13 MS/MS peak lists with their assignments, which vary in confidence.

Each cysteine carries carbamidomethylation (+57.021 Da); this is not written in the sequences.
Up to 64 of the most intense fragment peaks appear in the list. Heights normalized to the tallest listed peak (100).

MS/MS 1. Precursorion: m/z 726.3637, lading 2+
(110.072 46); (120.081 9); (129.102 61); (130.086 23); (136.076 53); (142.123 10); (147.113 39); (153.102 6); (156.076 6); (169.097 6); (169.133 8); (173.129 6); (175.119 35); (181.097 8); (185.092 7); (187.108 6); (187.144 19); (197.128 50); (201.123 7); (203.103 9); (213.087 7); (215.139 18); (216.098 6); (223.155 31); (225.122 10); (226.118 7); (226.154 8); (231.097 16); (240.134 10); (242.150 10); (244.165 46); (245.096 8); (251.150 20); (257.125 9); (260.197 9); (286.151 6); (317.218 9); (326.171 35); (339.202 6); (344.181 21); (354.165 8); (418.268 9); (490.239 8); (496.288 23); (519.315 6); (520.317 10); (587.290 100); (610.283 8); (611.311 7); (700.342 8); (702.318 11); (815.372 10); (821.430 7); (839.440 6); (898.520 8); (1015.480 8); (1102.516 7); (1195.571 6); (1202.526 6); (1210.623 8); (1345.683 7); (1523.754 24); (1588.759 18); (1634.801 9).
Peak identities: 147.113: y1 +K, 244.165: y2 +P, 520.317: y4 +YL, 1195.571: y10, 129.102: y1-H2O, 130.086: y1-NH3, 226.154: y2-H2O, 240.134: b2-NH3, 136.076: Imm-Y
Potential peptides:
1) KQTGSDWEYLPK (70%)

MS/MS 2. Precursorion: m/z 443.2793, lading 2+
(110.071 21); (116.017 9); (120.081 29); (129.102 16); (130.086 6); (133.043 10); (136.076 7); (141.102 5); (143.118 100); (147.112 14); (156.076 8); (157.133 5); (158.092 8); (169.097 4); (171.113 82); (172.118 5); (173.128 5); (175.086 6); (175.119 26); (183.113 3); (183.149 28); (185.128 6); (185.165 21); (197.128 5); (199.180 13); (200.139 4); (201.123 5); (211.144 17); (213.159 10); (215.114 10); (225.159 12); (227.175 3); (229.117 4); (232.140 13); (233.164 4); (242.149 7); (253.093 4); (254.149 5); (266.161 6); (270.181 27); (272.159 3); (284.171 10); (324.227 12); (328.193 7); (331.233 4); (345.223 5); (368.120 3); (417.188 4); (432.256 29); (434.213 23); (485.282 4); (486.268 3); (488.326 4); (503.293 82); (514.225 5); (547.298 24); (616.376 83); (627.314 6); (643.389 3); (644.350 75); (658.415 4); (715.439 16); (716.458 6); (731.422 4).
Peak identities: 175.119: y1 +R, 232.140: y2 +G, 345.223: y3 +L, 432.256: y4 +S, 503.293: y5 +A, 616.376: y6 +L, 715.439: y7 +V, 171.113: b2 +GL, 270.181: b3 +V, 158.092: y1-NH3, 215.114: y2-NH3, 485.282: y5-H2O, 486.268: y5-NH3, 143.118: a2, 157.133: int(LA-CO), 173.128: int(SL-CO), 183.113: int(SL-H2O), 185.128: int(LA), 185.165: int(LV-CO), 201.123: int(SL), 213.159: int(LV), 254.149: int(LAS-H2O), 272.159: int(LAS), 172.118: b2 isotope
Potential peptides:
1) GLVLASLGR (99%)
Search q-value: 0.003
Order not shown by the fragments: G1-L2

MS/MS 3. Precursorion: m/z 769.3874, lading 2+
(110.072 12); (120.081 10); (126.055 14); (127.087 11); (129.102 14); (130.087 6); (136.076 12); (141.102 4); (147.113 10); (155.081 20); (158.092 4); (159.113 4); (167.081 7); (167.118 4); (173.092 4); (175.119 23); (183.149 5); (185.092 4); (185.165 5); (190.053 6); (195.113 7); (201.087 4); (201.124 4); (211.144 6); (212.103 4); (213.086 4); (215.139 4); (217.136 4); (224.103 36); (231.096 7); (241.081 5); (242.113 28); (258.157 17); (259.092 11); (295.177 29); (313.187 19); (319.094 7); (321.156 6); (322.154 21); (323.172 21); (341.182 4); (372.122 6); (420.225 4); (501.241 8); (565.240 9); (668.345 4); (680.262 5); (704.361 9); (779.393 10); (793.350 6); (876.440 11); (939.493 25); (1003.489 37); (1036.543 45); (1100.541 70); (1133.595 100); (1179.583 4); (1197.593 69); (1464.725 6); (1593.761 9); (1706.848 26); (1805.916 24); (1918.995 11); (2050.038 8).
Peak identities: 175.119: y1 +R, 322.154: y2 +M(ox), 565.240: y4 +QD, 680.262: y5 +D, 793.350: y6 +L, 1003.489: y8 +PL, 1100.541: y9 +P, 1197.593: y10 +P, 155.081: b2 +GP, 242.113: b3 +S, 341.182: b4 +V, 158.092: y1-NH3, 258.157: y2-CH4SO, 501.241: y4-CH4SO, 939.493: y8-CH4SO, 1036.543: y9-CH4SO, 1133.595: y10-CH4SO, 1179.583: y10-H2O, 224.103: b3-H2O, 323.172: b4-H2O, 420.225: b5-H2O, 127.087: a2, 313.187: a4
Potential peptides:
1) GPSVPPPLLDQDM(ox)R (99%)
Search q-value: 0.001
Protein: Cleavage stimulation factor subunit 2 isoform X1 (LOC118269632, A0A9R0ECX8)
Location: 257-270
Order not shown by the fragments: G1-P2, P7-L8, Q11-D12

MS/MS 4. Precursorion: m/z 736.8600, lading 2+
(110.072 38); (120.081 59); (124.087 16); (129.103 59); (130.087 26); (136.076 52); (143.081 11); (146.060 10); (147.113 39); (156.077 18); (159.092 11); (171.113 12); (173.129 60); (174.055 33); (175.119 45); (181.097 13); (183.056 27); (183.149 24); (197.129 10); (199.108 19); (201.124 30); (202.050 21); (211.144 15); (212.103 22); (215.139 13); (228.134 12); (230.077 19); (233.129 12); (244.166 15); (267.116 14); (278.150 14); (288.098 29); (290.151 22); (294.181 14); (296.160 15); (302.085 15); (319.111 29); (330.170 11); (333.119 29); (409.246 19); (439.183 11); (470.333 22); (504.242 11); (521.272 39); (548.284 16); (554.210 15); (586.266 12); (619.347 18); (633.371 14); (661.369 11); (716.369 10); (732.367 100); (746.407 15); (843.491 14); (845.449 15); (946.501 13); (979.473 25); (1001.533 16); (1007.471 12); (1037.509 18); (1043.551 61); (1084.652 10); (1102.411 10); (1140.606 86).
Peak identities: none made
Potential peptides: unassigned

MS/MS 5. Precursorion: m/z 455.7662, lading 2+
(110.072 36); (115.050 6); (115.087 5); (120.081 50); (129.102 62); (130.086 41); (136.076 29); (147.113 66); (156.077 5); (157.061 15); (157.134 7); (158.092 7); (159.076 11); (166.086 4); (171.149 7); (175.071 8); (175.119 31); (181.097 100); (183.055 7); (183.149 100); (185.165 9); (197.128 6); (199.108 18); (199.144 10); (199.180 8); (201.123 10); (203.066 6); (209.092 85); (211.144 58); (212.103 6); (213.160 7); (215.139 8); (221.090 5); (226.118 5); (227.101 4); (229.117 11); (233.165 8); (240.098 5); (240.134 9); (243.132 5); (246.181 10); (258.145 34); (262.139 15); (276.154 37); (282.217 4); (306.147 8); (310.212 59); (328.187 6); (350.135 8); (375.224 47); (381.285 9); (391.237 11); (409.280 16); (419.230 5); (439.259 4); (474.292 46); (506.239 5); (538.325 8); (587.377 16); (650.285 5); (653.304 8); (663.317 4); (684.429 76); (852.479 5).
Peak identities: 147.113: y1 +K, 276.154: y2 +E, 375.224: y3 +V, 474.292: y4 +V, 587.377: y5 +I, 684.429: y6 +P, 227.101: b2 +EP, 129.102: y1-H2O, 130.086: y1-NH3, 258.145: y2-H2O, 209.092: b2-H2O, 306.147: b3-H2O, 419.230: b4-H2O, 199.108: a2, 310.212: int(PIV), 328.187: int(VVE), 409.280: int(PIVV), 538.325: int(PIVVE)
Potential peptides:
1) EPPIVVEK (99%)
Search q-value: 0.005
Order not shown by the fragments: E1-P2

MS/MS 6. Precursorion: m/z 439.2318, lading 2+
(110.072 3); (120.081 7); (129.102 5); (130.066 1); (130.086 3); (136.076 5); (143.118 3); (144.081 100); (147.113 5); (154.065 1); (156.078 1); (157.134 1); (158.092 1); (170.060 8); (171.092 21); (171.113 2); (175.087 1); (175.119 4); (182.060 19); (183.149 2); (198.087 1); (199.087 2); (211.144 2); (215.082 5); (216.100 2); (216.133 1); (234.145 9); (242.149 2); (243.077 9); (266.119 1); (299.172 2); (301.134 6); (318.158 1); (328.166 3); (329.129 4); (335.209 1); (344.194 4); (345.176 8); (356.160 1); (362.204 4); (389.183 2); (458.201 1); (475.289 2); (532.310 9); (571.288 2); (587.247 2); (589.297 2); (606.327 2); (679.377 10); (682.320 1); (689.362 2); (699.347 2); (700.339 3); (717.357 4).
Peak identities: none made
Potential peptides: no reliable match

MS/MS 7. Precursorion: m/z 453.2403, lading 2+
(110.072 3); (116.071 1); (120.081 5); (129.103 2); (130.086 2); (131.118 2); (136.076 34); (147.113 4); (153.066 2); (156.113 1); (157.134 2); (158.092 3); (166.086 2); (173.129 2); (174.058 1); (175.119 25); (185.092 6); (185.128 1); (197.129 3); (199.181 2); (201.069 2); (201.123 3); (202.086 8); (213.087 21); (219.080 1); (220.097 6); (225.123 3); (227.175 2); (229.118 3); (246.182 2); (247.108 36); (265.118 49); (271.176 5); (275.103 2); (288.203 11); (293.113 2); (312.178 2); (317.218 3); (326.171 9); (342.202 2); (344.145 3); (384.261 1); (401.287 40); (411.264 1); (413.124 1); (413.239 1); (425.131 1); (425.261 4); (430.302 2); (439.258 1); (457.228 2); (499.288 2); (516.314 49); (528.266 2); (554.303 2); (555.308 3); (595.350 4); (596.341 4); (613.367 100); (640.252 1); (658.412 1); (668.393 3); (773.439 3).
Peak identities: 175.119: y1 +R, 288.203: y2 +L, 401.287: y3 +I, 516.314: y4 +D, 613.367: y5 +P, 293.113: b2 +EY, 158.092: y1-NH3, 271.176: y2-NH3, 384.261: y3-NH3, 499.288: y4-NH3, 596.341: y5-NH3, 275.103: b2-H2O, 265.118: a2, 185.092: int(PD-CO), 199.181: int(IL-CO), 201.123: int(DI-CO), 213.087: int(PD), 227.175: int(IL), 229.118: int(DI), 326.171: int(PDI), 342.202: int(DIL), 439.258: int(PDIL), 136.076: Imm-Y
Potential peptides:
1) EYPDILR (90%)
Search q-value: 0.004
Order not shown by the fragments: E1-Y2

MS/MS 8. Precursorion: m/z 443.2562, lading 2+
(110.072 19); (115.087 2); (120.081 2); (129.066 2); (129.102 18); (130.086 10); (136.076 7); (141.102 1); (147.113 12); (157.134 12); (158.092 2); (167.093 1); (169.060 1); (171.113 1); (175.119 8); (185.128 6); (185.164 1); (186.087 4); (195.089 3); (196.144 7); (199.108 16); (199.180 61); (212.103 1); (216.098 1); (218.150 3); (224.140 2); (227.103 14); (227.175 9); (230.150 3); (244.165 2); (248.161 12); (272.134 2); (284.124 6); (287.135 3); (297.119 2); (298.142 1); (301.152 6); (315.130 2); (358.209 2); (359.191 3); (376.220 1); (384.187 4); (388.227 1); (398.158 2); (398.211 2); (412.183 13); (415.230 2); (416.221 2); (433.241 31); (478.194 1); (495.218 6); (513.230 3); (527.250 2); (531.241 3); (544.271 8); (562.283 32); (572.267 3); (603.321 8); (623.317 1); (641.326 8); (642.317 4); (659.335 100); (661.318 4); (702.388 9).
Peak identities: 147.113: y1 +K, 248.161: y2 +T, 376.220: y3 +Q, 433.241: y4 +G, 562.283: y5 +E, 659.335: y6 +P, 227.175: b2 +LL, 129.102: y1-H2O, 130.086: y1-NH3, 230.150: y2-H2O, 358.209: y3-H2O, 359.191: y3-NH3, 415.230: y4-H2O, 544.271: y5-H2O, 641.326: y6-H2O, 199.180: a2, 158.092: int(GQ-CO), 186.087: int(GQ), 199.108: int(PE-CO), 227.103: int(PE), 284.124: int(PEG), 287.135: int(GQT), 297.119: int(EGQ-H2O), 315.130: int(EGQ), 412.183: int(PEGQ), 513.230: int(PEGQT)
Potential peptides:
1) LLPEGQTK (98%)
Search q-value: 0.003
Order not shown by the fragments: none

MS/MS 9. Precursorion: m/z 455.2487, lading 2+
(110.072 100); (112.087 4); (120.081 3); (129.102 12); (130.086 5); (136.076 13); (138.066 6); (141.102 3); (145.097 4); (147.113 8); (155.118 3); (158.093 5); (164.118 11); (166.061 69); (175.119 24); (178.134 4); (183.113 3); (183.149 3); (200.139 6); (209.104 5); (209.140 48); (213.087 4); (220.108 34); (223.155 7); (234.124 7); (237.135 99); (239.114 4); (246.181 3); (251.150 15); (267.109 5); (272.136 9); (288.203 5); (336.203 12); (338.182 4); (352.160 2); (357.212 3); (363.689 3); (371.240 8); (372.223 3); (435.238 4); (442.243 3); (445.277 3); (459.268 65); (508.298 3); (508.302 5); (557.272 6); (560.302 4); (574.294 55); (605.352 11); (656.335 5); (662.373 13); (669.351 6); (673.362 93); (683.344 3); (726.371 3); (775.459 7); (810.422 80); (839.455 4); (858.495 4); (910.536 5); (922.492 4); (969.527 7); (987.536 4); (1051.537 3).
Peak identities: 175.119: y1 +R, 459.268: y4 +GLN, 574.294: y5 +D, 673.362: y6 +V, 810.422: y7 +H, 237.135: b2 +VH, 336.203: b3 +V, 158.093: y1-NH3, 272.136: y2-NH3, 442.243: y4-NH3, 557.272: y5-NH3, 656.335: y6-NH3, 209.140: a2, 352.160: int(HVD), 110.072: Imm-H, 112.087: Imm-R-NH3
Potential peptides:
1) VHVDGLNR (85%)
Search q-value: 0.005
Order not shown by the fragments: G5-N7

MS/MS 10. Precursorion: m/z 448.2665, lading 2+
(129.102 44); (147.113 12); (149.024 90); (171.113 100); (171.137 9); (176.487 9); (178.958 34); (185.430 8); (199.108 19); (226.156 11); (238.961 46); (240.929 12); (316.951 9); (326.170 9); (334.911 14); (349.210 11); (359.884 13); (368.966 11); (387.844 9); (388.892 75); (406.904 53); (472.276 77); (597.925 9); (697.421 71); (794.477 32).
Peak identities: 147.113: y1 +K, 472.276: y4 +PVE, 697.421: y6 +PK, 794.477: y7 +P, 199.108: b2 +TP, 129.102: y1-H2O, 171.113: a2, 226.156: int(PK), 326.170: int(PVE)
Potential peptides:
1) TPPKPVEK (80%)

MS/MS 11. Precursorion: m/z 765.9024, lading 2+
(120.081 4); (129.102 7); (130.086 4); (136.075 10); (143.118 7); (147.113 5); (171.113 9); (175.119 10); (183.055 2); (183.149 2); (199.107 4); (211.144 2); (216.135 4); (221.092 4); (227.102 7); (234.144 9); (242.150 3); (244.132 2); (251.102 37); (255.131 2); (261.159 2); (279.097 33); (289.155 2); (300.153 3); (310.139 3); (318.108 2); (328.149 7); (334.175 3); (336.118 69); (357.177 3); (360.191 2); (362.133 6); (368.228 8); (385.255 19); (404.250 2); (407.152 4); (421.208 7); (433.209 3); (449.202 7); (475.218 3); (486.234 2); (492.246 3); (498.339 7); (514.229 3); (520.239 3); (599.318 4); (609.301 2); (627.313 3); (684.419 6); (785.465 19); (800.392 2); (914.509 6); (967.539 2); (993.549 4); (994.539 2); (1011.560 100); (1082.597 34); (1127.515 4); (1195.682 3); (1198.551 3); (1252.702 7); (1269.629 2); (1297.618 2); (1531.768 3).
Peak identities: 175.119: y1 +R, 385.255: y3 +PI, 498.339: y4 +L, 684.419: y5 +W, 785.465: y6 +T, 914.509: y7 +E, 1011.560: y8 +P, 1082.597: y9 +A, 1195.682: y10 +L, 1252.702: y11 +G, 279.097: b2 +DY, 336.118: b3 +G, 449.202: b4 +L, 520.239: b5 +A, 368.228: y3-NH3, 993.549: y8-H2O, 994.539: y8-NH3, 318.108: b3-H2O, 251.102: a2, 421.208: a4, 492.246: a5, 143.118: int(GL-CO), 171.113: int(GL), 183.149: int(LP-CO), 199.107: int(PE-CO), 211.144: int(LP), 221.092: int(YG), 227.102: int(PE), 242.150: int(GLA), 310.139: int(PET-H2O), 328.149: int(PET), 334.175: int(YGL), 514.229: int(PETW), 627.313: int(PETWL), 136.075: Imm-Y
Potential peptides:
1) DYGLAPETWLPIR (99%)
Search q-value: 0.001
Order not shown by the fragments: D1-Y2, P11-I12

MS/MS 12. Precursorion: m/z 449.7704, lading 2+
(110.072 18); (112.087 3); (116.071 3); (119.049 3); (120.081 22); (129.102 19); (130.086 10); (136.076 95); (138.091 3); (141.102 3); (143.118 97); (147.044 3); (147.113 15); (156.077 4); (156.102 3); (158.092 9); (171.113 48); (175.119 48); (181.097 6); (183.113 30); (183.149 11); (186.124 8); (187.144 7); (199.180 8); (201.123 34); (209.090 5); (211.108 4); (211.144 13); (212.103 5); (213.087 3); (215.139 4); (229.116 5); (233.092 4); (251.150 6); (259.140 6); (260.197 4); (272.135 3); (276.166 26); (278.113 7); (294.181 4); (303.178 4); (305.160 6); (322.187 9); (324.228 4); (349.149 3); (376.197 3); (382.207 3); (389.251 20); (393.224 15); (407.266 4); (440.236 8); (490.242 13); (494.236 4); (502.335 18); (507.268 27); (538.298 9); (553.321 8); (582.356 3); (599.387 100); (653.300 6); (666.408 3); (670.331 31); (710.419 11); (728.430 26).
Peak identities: 175.119: y1 +R, 276.166: y2 +T, 389.251: y3 +I, 502.335: y4 +L, 599.387: y5 +P, 728.430: y6 +E, 171.113: b2 +AV, 158.092: y1-NH3, 259.140: y2-NH3, 582.356: y5-NH3, 710.419: y6-H2O, 143.118: a2, 183.149: int(PL-CO), 187.144: int(IT-CO), 201.123: int(VE-CO), 211.108: int(VE-H2O), 211.144: int(PL), 215.139: int(IT), 229.116: int(VE), 324.228: int(PLI), 112.087: Imm-R-NH3
Potential peptides:
1) AVEPLITR (98%)
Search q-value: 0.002
Order not shown by the fragments: A1-V2

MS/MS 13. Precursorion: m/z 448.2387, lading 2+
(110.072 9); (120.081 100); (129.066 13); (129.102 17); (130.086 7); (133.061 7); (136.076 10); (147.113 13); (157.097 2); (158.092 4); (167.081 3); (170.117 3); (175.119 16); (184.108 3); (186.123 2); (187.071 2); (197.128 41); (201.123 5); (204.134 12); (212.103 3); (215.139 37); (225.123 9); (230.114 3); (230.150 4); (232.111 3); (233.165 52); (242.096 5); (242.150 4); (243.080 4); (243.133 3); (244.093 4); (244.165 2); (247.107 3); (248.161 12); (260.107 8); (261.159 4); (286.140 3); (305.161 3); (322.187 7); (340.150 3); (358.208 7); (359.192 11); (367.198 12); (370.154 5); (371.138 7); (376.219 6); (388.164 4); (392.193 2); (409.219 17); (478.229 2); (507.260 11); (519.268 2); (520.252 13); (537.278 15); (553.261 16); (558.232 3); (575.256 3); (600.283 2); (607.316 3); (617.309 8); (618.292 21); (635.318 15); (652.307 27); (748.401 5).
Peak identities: 147.113: y1 +K, 248.161: y2 +T, 376.219: y3 +Q, 507.260: y4 +M, 635.318: y5 +Q, 748.401: y6 +I, 261.159: b2 +FI, 129.102: y1-H2O, 130.086: y1-NH3, 230.150: y2-H2O, 358.208: y3-H2O, 359.192: y3-NH3, 617.309: y5-H2O, 618.292: y5-NH3, 233.165: a2, 212.103: int(QT-H2O), 230.114: int(QT), 232.111: int(QM-CO), 242.150: int(IQ), 260.107: int(QM), 388.164: int(QMQ), 120.081: Imm-F
Potential peptides:
1) FIQMQTK (98%)
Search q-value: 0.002
Order not shown by the fragments: none

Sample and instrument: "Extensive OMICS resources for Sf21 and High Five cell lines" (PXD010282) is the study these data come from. The study's record names Spodoptera frugiperda and Trichoplusia ni. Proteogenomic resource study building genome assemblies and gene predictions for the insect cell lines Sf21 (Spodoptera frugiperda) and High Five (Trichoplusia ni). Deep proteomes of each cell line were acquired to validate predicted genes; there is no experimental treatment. The digesting enzyme was trypsin. The software merged each recognised isotope cluster into one peak at charge 1.